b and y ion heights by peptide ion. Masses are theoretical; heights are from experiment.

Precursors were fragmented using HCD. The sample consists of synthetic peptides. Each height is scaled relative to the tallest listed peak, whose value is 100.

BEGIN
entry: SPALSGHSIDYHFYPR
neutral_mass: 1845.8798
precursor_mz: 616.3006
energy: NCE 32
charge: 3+
|| m/z || Height || Annotation ||
|| 175.119 || 10 || y1 ||
|| 185.092 || 46 || b2 ||
|| 256.129 || 82 || b3 ||
|| 272.172 || 22 || y2 ||
|| 325.666 || 3 || b7(2+) ||
|| 360.185 || 31 || y5(2+) ||
|| 369.213 || 11 || b4 ||
|| 435.235 || 36 || y3 ||
|| 441.716 || 40 || y6(2+) ||
|| 456.245 || 5 || b5 ||
|| 483.238 || 3 || b10(2+) ||
|| 499.230 || 6 || y7(2+) ||
|| 555.772 || 5 || y8(2+) ||
|| 582.303 || 80 || y4 ||
|| 599.288 || 19 || y9(2+) ||
|| 633.299 || 5 || b12(2+) ||
|| 650.326 || 5 || b7 ||
|| 667.817 || 37 || y10(2+) ||
|| 696.328 || 35 || y11(2+) ||
|| 706.833 || 3 || b13(2+) ||
|| 719.362 || 33 || y5 ||
|| 737.358 || 4 || b8 ||
|| 739.844 || 100 || y12(2+) ||
|| 796.386 || 50 || y13(2+) ||
|| 831.905 || 73 || y14(2+) ||
|| 880.431 || 5 || y15(2+) ||
|| 882.426 || 37 || y6 ||
|| 965.469 || 24 || b10 ||
|| 997.453 || 38 || y7 ||
|| 1110.537 || 29 || y8 ||
|| 1128.532 || 10 || b11 ||
|| 1197.569 || 59 || y9 ||
|| 1391.649 || 4 || y11 ||
|| 1478.681 || 4 || y12 ||
END

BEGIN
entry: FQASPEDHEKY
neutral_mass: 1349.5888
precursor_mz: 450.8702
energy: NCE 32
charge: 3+
|| m/z || Height || Annotation ||
|| 182.081 || 18 || y1 ||
|| 276.134 || 23 || b2 ||
|| 288.642 || 4 || y4(2+) ||
|| 310.176 || 18 || y2 ||
|| 346.156 || 3 || y5(2+) ||
|| 347.171 || 3 || b3 ||
|| 410.677 || 2 || y6(2+) ||
|| 434.203 || 2 || b4 ||
|| 439.219 || 6 || y3 ||
|| 459.204 || 100 || y7(2+) ||
|| 502.720 || 24 || y8(2+) ||
|| 576.278 || 16 || y4 ||
|| 691.305 || 16 || y5 ||
|| 820.347 || 15 || y6 ||
|| 917.400 || 30 || y7 ||
|| 1004.432 || 5 || y8 ||
|| 1075.469 || 1 || y9 ||
END

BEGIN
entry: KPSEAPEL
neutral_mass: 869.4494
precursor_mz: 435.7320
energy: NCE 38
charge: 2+
|| m/z || Height || Annotation ||
|| 132.102 || 64 || y1 ||
|| 226.155 || 18 || b2 ||
|| 261.145 || 1 || y2 ||
|| 313.187 || 2 || b3 ||
|| 358.197 || 7 || y3 ||
|| 442.230 || 13 || b4 ||
|| 513.267 || 100 || b5 ||
|| 610.320 || 6 || b6 ||
|| 739.362 || 16 || b7 ||
END

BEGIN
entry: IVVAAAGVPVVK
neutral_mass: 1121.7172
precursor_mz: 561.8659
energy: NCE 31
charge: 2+
|| m/z || Height || Annotation ||
|| 147.113 || 4 || y1 ||
|| 213.160 || 100 || b2 ||
|| 246.181 || 7 || y2 ||
|| 312.228 || 30 || b3 ||
|| 370.737 || 4 || y8(2+) ||
|| 383.265 || 12 || b4 ||
|| 406.255 || 2 || y9(2+) ||
|| 442.302 || 78 || y4 ||
|| 454.302 || 7 || b5 ||
|| 455.790 || 3 || y10(2+) ||
|| 525.340 || 3 || b6 ||
|| 541.371 || 5 || y5 ||
|| 582.361 || 4 || b7 ||
|| 598.392 || 41 || y6 ||
|| 669.429 || 46 || y7 ||
|| 740.466 || 59 || y8 ||
|| 811.504 || 61 || y9 ||
|| 910.572 || 63 || y10 ||
|| 1009.640 || 3 || y11 ||
END

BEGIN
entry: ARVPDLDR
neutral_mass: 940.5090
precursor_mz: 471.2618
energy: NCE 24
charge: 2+
|| m/z || Height || Annotation ||
|| 175.119 || 87 || y1 ||
|| 228.146 || 13 || b2 ||
|| 308.158 || 2 || y5(2+) ||
|| 327.214 || 8 || b3 ||
|| 357.693 || 3 || y6(2+) ||
|| 403.230 || 92 || y3 ||
|| 435.743 || 2 || y7(2+) ||
|| 518.257 || 3 || y4 ||
|| 539.294 || 100 || b5 ||
|| 615.310 || 30 || y5 ||
|| 652.378 || 7 || b6 ||
|| 714.378 || 21 || y6 ||
|| 767.405 || 67 || b7 ||
END

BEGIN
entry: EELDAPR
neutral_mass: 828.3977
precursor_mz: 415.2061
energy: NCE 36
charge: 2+
|| m/z || Height || Annotation ||
|| 175.119 || 27 || y1 ||
|| 259.092 || 7 || b2 ||
|| 272.172 || 30 || y2 ||
|| 343.209 || 100 || y3 ||
|| 458.236 || 70 || y4 ||
|| 571.320 || 39 || y5 ||
|| 700.362 || 5 || y6 ||
END